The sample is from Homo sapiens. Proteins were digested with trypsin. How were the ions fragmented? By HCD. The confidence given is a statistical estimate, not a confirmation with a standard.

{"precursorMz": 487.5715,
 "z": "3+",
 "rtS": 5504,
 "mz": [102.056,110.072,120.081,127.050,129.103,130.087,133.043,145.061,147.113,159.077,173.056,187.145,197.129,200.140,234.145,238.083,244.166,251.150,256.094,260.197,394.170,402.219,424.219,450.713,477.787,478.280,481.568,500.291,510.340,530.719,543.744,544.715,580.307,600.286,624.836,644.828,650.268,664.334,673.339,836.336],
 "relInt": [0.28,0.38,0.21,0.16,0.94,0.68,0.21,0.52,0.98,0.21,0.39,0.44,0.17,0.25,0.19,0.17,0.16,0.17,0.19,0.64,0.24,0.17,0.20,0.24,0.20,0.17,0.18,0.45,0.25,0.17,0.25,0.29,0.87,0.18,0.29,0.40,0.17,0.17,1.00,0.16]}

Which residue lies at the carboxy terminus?
K, that is, lysine.

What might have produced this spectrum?
N[+0.9840]GEC[+57.0215]FRADHLLK
Probability correct: 99%
Alternative assignments: none found

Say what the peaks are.
imm(E) 102.056 | imm(H) 110.072 | imm(F) 120.081 | y1-18 129.103 | y1-17 130.087 | imm(C(cam)) 133.043 | a2 145.061 | y1 147.113 | b2 173.056 | y3(2+) 187.145 | internal HL 251.150 | y2 260.197 | parent-18(3+) 481.568 | y8(2+) 500.291 | y4 510.340 | b9(2+) 544.715 | y9(2+) 580.307 | y10(2+) 644.828 | y11-18(2+) 664.334 | y11(2+) 673.339 | b7 836.336

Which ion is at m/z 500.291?
m/z 500.291 is y8(2+): the last 8 residues (FRADHLLK), charge 2+.

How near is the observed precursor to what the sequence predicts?
Theoretical m/z = 487.5699, thus error = +3.3 ppm.

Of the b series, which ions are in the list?
b2, b7 and b9.

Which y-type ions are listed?
y1, y2, y3, y4, y8, y9, y10 and y11.